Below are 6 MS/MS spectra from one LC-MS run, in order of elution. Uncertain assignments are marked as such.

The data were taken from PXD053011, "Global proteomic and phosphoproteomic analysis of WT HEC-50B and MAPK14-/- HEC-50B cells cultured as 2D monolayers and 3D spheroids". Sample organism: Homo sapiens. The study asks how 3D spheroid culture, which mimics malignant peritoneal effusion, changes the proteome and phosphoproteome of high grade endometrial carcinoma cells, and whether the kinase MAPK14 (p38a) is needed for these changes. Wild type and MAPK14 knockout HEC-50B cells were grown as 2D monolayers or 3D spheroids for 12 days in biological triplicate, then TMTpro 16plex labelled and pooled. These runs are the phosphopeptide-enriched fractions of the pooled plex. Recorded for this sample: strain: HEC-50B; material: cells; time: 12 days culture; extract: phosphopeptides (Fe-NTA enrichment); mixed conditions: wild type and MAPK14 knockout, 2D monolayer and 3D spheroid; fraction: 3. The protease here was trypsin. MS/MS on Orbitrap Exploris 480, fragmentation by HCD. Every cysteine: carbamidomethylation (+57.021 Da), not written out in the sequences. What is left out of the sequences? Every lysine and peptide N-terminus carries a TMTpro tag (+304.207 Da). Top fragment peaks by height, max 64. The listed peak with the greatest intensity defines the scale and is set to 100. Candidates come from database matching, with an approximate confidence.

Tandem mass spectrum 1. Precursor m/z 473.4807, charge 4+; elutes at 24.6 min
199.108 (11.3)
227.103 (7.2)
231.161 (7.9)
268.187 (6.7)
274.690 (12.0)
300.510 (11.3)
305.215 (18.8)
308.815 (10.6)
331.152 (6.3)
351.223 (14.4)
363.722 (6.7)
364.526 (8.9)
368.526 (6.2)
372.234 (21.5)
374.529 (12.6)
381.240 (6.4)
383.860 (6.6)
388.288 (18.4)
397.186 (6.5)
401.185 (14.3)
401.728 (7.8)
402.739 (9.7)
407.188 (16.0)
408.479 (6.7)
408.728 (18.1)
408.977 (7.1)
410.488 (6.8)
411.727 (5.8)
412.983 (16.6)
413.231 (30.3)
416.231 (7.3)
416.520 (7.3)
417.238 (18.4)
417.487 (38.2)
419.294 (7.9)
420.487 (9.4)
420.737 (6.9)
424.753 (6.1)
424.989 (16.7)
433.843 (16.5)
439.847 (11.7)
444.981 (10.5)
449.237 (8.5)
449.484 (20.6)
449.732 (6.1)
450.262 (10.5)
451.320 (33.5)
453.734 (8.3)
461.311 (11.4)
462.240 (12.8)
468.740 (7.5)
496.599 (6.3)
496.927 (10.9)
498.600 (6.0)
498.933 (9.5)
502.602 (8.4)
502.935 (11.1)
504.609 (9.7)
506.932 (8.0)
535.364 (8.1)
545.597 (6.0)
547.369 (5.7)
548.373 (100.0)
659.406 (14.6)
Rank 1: RGS[Phospho]LS[Phospho]QEM[Oxidation]AK (prob. 40%)
Precursor neutral mass: 1889.894 Da
Fragment annotation:
199.108 (11.3) none
227.103 (7.2) none
231.161 (7.9) b1++
268.187 (6.7) none
274.690 (12.0) none
300.510 (11.3) none
305.215 (18.8) tag ion
308.815 (10.6) none
331.152 (6.3) none
351.223 (14.4) none
363.722 (6.7) none
364.526 (8.9) none
368.526 (6.2) none
372.234 (21.5) none
374.529 (12.6) none
381.240 (6.4) none
383.860 (6.6) none
388.288 (18.4) none
397.186 (6.5) none
401.185 (14.3) none
401.728 (7.8) none
402.739 (9.7) none
407.188 (16.0) none
408.479 (6.7) none
408.728 (18.1) none
408.977 (7.1) none
410.488 (6.8) none
411.727 (5.8) none
412.983 (16.6) none
413.231 (30.3) none
416.231 (7.3) none
416.520 (7.3) none
417.238 (18.4) none
417.487 (38.2) none
419.294 (7.9) none
420.487 (9.4) none
420.737 (6.9) none
424.753 (6.1) none
424.989 (16.7) none
433.843 (16.5) none
439.847 (11.7) none
444.981 (10.5) none
449.237 (8.5) none
449.484 (20.6) none
449.732 (6.1) none
450.262 (10.5) none
451.320 (33.5) y1
453.734 (8.3) none
461.311 (11.4) b1
462.240 (12.8) none
468.740 (7.5) none
496.599 (6.3) none
496.927 (10.9) none
498.600 (6.0) none
498.933 (9.5) none
502.602 (8.4) none
502.935 (11.1) none
504.609 (9.7) none
506.932 (8.0) none
535.364 (8.1) none
545.597 (6.0) none
547.369 (5.7) none
548.373 (100.0) none
659.406 (14.6) none

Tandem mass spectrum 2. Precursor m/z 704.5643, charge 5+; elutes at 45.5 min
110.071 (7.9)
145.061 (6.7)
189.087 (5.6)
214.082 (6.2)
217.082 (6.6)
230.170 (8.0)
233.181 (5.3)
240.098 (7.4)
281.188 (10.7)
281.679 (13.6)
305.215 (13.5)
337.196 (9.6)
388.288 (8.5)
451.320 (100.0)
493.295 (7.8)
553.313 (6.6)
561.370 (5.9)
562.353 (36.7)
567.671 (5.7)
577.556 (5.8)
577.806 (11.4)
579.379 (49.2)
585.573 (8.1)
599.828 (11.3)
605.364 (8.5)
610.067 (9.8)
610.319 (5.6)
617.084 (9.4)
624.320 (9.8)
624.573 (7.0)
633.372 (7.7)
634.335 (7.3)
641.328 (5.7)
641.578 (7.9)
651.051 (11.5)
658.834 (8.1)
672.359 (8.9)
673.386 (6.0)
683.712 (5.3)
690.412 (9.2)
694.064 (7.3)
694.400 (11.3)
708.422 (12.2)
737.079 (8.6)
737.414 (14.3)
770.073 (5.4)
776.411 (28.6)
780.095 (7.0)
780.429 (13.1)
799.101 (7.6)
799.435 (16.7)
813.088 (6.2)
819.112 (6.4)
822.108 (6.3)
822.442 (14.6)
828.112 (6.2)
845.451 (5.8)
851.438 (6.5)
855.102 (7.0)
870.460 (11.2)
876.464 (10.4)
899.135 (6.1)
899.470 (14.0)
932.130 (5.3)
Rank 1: TSPADGKPRLS[Phospho]LHEEEGSSGSEQK (prob. 30%) / TSPADGKPRLSLHEEEGS[Phospho]SGSEQK (prob. 20%) / TSPADGKPRLSLHEEEGSS[Phospho]GSEQK (prob. 20%) / TSPADGKPRLSLHEEEGSSGS[Phospho]EQK (prob. 15%)
Source protein: Ankyrin-3 (ANK3, Q12955); Precursor neutral mass: 3517.785 Da
Fragment annotation (best match):
110.071 (7.9) H immonium
145.061 (6.7) none
189.087 (5.6) none
214.082 (6.2) none
217.082 (6.6) none
230.170 (8.0) none
233.181 (5.3) none
240.098 (7.4) none
281.188 (10.7) none
281.679 (13.6) y2-NH3++
305.215 (13.5) tag ion
337.196 (9.6) none
388.288 (8.5) none
451.320 (100.0) y1
493.295 (7.8) b2
553.313 (6.6) none
561.370 (5.9) y2-H2O
562.353 (36.7) a3
567.671 (5.7) none
577.556 (5.8) none
577.806 (11.4) none
579.379 (49.2) y2
585.573 (8.1) none
599.828 (11.3) none
605.364 (8.5) none
610.067 (9.8) none
610.319 (5.6) none
617.084 (9.4) none
624.320 (9.8) none
624.573 (7.0) none
633.372 (7.7) b7++
634.335 (7.3) none
641.328 (5.7) none
641.578 (7.9) none
651.051 (11.5) none
658.834 (8.1) none
672.359 (8.9) none
673.386 (6.0) b8-NH3++
683.712 (5.3) b13+++
690.412 (9.2) y3-H2O
694.064 (7.3) none
694.400 (11.3) none
708.422 (12.2) y3
737.079 (8.6) none
737.414 (14.3) none
770.073 (5.4) none
776.411 (28.6) b5
780.095 (7.0) none
780.429 (13.1) none
799.101 (7.6) none
799.435 (16.7) none
813.088 (6.2) none
819.112 (6.4) none
822.108 (6.3) none
822.442 (14.6) none
828.112 (6.2) none
845.451 (5.8) none
851.438 (6.5) none
855.102 (7.0) none
870.460 (11.2) none
876.464 (10.4) none
899.135 (6.1) none
899.470 (14.0) none
932.130 (5.3) none

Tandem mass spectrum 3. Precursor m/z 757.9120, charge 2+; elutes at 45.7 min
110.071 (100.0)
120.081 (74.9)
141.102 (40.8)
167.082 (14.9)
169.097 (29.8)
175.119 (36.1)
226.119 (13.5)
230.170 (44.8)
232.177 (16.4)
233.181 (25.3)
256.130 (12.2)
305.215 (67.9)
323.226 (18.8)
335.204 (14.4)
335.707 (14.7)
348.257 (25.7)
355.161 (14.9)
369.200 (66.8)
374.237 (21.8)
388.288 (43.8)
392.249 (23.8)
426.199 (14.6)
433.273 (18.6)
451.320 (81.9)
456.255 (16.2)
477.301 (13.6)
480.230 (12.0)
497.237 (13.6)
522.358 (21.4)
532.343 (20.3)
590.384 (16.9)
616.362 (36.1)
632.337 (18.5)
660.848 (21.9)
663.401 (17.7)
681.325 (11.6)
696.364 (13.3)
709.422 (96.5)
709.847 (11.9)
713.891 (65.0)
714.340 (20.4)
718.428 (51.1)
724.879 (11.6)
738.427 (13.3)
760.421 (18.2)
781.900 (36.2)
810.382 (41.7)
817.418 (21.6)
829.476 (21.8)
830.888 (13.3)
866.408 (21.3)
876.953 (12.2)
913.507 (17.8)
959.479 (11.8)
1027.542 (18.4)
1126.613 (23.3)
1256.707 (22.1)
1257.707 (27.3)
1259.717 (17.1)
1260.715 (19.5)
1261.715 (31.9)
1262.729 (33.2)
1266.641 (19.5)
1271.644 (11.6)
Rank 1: SLT[Phospho]GSYAK (prob. 55%) / SLTGSY[Phospho]AK (prob. 15%) / SLTGS[Phospho]YAK (prob. 10%) / S[Phospho]LTGSYAK (prob. 10%)
Source protein: Centriolar coiled-coil protein of 110 kDa (CCP110, O43303); Precursor neutral mass: 1513.809 Da
Fragment annotation (best match):
110.071 (100.0) none
120.081 (74.9) none
141.102 (40.8) none
167.082 (14.9) none
169.097 (29.8) none
175.119 (36.1) none
226.119 (13.5) none
230.170 (44.8) none
232.177 (16.4) none
233.181 (25.3) none
256.130 (12.2) none
305.215 (67.9) tag ion
323.226 (18.8) none
335.204 (14.4) none
335.707 (14.7) none
348.257 (25.7) none
355.161 (14.9) none
369.200 (66.8) none
374.237 (21.8) none
388.288 (43.8) none
392.249 (23.8) b1
426.199 (14.6) none
433.273 (18.6) none
451.320 (81.9) y1
456.255 (16.2) none
477.301 (13.6) none
480.230 (12.0) none
497.237 (13.6) y6-NH3++
522.358 (21.4) y2
532.343 (20.3) none
590.384 (16.9) none
616.362 (36.1) none
632.337 (18.5) none
660.848 (21.9) none
663.401 (17.7) none
681.325 (11.6) none
696.364 (13.3) none
709.422 (96.5) none
709.847 (11.9) none
713.891 (65.0) none
714.340 (20.4) none
718.428 (51.1) none
724.879 (11.6) none
738.427 (13.3) none
760.421 (18.2) none
781.900 (36.2) none
810.382 (41.7) none
817.418 (21.6) none
829.476 (21.8) y5
830.888 (13.3) none
866.408 (21.3) none
876.953 (12.2) none
913.507 (17.8) none
959.479 (11.8) none
1027.542 (18.4) none
1126.613 (23.3) none
1256.707 (22.1) none
1257.707 (27.3) none
1259.717 (17.1) none
1260.715 (19.5) none
1261.715 (31.9) none
1262.729 (33.2) none
1266.641 (19.5) none
1271.644 (11.6) none

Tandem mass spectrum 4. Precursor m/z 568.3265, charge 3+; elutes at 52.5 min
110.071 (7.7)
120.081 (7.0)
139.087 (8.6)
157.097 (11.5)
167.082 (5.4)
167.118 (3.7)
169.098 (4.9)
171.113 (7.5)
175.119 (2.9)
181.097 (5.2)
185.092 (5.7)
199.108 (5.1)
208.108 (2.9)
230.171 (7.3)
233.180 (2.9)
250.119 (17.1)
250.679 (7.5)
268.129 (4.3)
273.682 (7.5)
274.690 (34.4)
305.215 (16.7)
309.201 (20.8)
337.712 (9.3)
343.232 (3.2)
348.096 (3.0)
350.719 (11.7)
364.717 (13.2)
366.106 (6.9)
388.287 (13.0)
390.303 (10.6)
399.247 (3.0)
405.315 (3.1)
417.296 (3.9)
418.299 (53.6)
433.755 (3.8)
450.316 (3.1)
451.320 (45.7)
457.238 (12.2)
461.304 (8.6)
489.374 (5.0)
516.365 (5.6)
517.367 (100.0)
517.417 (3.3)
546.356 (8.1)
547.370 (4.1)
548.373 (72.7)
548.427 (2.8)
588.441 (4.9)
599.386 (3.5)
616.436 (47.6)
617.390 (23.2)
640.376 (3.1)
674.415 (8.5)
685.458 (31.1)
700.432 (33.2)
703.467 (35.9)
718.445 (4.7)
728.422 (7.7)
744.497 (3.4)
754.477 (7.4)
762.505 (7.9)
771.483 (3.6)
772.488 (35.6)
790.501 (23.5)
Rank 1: LVVSSPTS[Phospho]PK (prob. 99%)
Source protein: Pleckstrin homology domain-containing family M member 1 (PLEKHM1, Q9Y4G2); Precursor neutral mass: 1701.958 Da
Fragment annotation:
110.071 (7.7) none
120.081 (7.0) none
139.087 (8.6) none
157.097 (11.5) internal SP-CO
167.082 (5.4) internal SP-H2O
167.118 (3.7) none
169.098 (4.9) none
171.113 (7.5) internal PT-CO
175.119 (2.9) none
181.097 (5.2) internal PT-H2O
185.092 (5.7) internal SP
199.108 (5.1) internal PT
208.108 (2.9) none
230.171 (7.3) none
233.180 (2.9) none
250.119 (17.1) none
250.679 (7.5) none
268.129 (4.3) none
273.682 (7.5) none
274.690 (34.4) y2++
305.215 (16.7) tag ion
309.201 (20.8) y3-H3PO4++
337.712 (9.3) none
343.232 (3.2) none
348.096 (3.0) internal PTS[Phospho]-H2O
350.719 (11.7) none
364.717 (13.2) none
366.106 (6.9) internal PTS[Phospho]
388.287 (13.0) none
390.303 (10.6) a1
399.247 (3.0) none
405.315 (3.1) none
417.296 (3.9) none
418.299 (53.6) b1
433.755 (3.8) none
450.316 (3.1) none
451.320 (45.7) y1
457.238 (12.2) y5++
461.304 (8.6) none
489.374 (5.0) a2
516.365 (5.6) none
517.367 (100.0) b2
517.417 (3.3) none
546.356 (8.1) none
547.370 (4.1) none
548.373 (72.7) y2
548.427 (2.8) none
588.441 (4.9) a3
599.386 (3.5) none
616.436 (47.6) b3
617.390 (23.2) y3-H3PO4
640.376 (3.1) none
674.415 (8.5) none
685.458 (31.1) b4-H2O
700.432 (33.2) none
703.467 (35.9) b4
718.445 (4.7) y4-H3PO4
728.422 (7.7) none
744.497 (3.4) none
754.477 (7.4) none
762.505 (7.9) a5
771.483 (3.6) none
772.488 (35.6) b5-H2O
790.501 (23.5) b5

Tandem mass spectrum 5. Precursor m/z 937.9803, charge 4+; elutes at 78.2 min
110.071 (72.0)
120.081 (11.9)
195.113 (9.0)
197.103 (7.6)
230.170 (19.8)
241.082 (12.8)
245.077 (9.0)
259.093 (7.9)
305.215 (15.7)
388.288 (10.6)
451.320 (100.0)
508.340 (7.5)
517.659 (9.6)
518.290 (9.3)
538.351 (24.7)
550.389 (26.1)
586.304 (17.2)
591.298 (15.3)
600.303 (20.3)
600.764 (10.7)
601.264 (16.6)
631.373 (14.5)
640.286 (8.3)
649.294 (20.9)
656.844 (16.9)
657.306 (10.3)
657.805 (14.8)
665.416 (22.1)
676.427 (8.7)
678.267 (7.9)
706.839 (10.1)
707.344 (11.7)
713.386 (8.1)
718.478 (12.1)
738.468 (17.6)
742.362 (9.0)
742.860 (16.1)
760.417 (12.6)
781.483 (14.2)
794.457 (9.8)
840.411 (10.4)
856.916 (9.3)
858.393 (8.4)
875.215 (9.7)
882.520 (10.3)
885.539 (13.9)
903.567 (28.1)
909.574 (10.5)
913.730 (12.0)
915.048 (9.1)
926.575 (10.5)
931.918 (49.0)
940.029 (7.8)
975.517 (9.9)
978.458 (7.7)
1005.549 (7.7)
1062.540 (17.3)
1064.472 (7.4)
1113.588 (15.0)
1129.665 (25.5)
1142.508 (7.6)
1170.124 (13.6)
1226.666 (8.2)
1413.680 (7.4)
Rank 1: SGS[Phospho]LESQSHLLSEMDSDKPFFSLSK (prob. 65%) / S[Phospho]GSLESQSHLLSEMDSDKPFFSLSK (prob. 35%)
Source protein: FERM domain-containing protein 4B (FRMD4B, Q9Y2L6); Precursor neutral mass: 3747.892 Da
Fragment annotation (best match):
110.071 (72.0) H immonium
120.081 (11.9) F immonium
195.113 (9.0) none
197.103 (7.6) none
230.170 (19.8) none
241.082 (12.8) none
245.077 (9.0) none
259.093 (7.9) none
305.215 (15.7) tag ion
388.288 (10.6) none
451.320 (100.0) y1
508.340 (7.5) none
517.659 (9.6) none
518.290 (9.3) b3-H3PO4
538.351 (24.7) y2
550.389 (26.1) none
586.304 (17.2) none
591.298 (15.3) none
600.303 (20.3) b9-H3PO4++
600.764 (10.7) none
601.264 (16.6) none
631.373 (14.5) b4-H3PO4
640.286 (8.3) b9-H2O++
649.294 (20.9) b9++
656.844 (16.9) b10-H3PO4++
657.306 (10.3) none
657.805 (14.8) none
665.416 (22.1) none
676.427 (8.7) none
678.267 (7.9) none
706.839 (10.1) none
707.344 (11.7) none
713.386 (8.1) b11-H3PO4++
718.478 (12.1) none
738.468 (17.6) y4
742.362 (9.0) none
742.860 (16.1) none
760.417 (12.6) b5-H3PO4
781.483 (14.2) y8++
794.457 (9.8) none
840.411 (10.4) none
856.916 (9.3) none
858.393 (8.4) b5
875.215 (9.7) none
882.520 (10.3) y10++
885.539 (13.9) y5
903.567 (28.1) none
909.574 (10.5) none
913.730 (12.0) none
915.048 (9.1) none
926.575 (10.5) none
931.918 (49.0) none
940.029 (7.8) y11++
975.517 (9.9) b7-H3PO4
978.458 (7.7) none
1005.549 (7.7) y12++
1062.540 (17.3) b8-H3PO4
1064.472 (7.4) none
1113.588 (15.0) y14++
1129.665 (25.5) y7
1142.508 (7.6) b8-H2O
1170.124 (13.6) y15++
1226.666 (8.2) y16++
1413.680 (7.4) none

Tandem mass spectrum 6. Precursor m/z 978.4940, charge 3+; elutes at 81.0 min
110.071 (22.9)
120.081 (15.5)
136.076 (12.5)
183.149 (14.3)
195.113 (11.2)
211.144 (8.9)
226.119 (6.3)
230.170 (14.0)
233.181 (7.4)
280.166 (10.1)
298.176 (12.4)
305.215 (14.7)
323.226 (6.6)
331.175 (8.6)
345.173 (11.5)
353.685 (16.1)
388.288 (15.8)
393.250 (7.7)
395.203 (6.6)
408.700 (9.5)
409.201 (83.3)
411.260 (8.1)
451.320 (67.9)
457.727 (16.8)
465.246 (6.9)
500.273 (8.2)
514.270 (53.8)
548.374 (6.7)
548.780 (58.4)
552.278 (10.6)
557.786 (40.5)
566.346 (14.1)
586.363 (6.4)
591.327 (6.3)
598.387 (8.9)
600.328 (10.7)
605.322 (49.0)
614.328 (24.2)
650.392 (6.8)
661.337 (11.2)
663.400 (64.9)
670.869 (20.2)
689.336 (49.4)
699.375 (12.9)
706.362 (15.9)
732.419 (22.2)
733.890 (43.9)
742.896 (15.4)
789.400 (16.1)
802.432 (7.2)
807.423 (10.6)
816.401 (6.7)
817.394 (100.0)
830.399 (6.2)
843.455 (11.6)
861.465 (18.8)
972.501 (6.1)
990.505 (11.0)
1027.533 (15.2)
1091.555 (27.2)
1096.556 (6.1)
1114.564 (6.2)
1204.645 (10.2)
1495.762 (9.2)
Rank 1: CSHQPISLLGSFLTEES[Phospho]PDK (prob. 99%)
Precursor neutral mass: 2932.460 Da
Fragment annotation:
110.071 (22.9) H immonium
120.081 (15.5) F immonium
136.076 (12.5) none
183.149 (14.3) internal PI-CO
195.113 (11.2) none
211.144 (8.9) internal PI
226.119 (6.3) internal QP
230.170 (14.0) none
233.181 (7.4) none
280.166 (10.1) internal PIS-H2O
298.176 (12.4) internal PIS
305.215 (14.7) tag ion
323.226 (6.6) none
331.175 (8.6) none
345.173 (11.5) b3++
353.685 (16.1) none
388.288 (15.8) none
393.250 (7.7) none
395.203 (6.6) none
408.700 (9.5) none
409.201 (83.3) b4++
411.260 (8.1) internal PISL
451.320 (67.9) y1
457.727 (16.8) b5++
465.246 (6.9) b1
500.273 (8.2) none
514.270 (53.8) b6++
548.374 (6.7) none
548.780 (58.4) b7-H2O++
552.278 (10.6) b2
557.786 (40.5) b7++
566.346 (14.1) y2
586.363 (6.4) none
591.327 (6.3) none
598.387 (8.9) none
600.328 (10.7) none
605.322 (49.0) b8-H2O++
614.328 (24.2) b8++
650.392 (6.8) none
661.337 (11.2) a3
663.400 (64.9) y3
670.869 (20.2) b9++
689.336 (49.4) b3
699.375 (12.9) b10++
706.362 (15.9) none
732.419 (22.2) y4-H3PO4
733.890 (43.9) b11-H2O++
742.896 (15.4) b11++
789.400 (16.1) a4
802.432 (7.2) none
807.423 (10.6) b12-H2O++
816.401 (6.7) none
817.394 (100.0) b4
830.399 (6.2) y4
843.455 (11.6) none
861.465 (18.8) y5-H3PO4
972.501 (6.1) none
990.505 (11.0) y6-H3PO4
1027.533 (15.2) b6
1091.555 (27.2) y7-H3PO4
1096.556 (6.1) b7-H2O
1114.564 (6.2) b7
1204.645 (10.2) y8-H3PO4
1495.762 (9.2) y11-H3PO4